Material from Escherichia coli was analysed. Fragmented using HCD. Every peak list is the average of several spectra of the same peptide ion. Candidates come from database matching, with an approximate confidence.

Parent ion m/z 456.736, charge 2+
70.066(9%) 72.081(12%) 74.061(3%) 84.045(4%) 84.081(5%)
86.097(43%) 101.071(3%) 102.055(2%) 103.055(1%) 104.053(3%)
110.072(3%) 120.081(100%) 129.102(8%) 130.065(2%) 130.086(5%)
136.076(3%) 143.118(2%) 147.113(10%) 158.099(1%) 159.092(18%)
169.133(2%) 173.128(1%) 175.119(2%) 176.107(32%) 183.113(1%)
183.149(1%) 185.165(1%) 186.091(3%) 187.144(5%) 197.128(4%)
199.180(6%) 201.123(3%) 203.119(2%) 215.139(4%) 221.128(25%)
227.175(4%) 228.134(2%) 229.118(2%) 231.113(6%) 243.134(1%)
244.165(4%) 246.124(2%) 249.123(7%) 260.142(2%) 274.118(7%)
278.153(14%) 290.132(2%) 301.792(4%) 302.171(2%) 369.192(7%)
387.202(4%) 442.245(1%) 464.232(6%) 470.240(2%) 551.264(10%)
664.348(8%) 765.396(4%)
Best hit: FTLSWMK
Assignment confidence: high, 99%
Elemental formula: C44H65N9O10S | Monoisotopic mass: 911.4575 Da | Backbone bonds with an ion: 6 of 6
Assigned peaks: Imm-T = 74.061 | Imm-K-NH3 = 84.081 | Imm-L/I = 86.097 | Imm-M = 104.053 | Imm-F = 120.081 | y_1-H2O = 129.102 | y_1-NH3 = 130.086 | y_1 = 147.113 | Imm-W = 159.092 | internal LS-CO = 173.128 | internal LS-H2O = 183.113 | internal TL-CO = 187.144 | internal TL-H2O = 197.128 | internal LS = 201.123 | internal TL = 215.139 | a_2 = 221.128 | b_2-H2O = 231.113 | internal SW-CO = 246.124 | b_2 = 249.123 | y_2-H2O = 260.142 | internal SW = 274.118 | y_2 = 278.153 | internal TLS = 302.171 | internal LSW-H2O = 369.192 | internal LSW = 387.202 | y_3 = 464.232 | y_4 = 551.264 | y_5 = 664.348 | y_6 = 765.396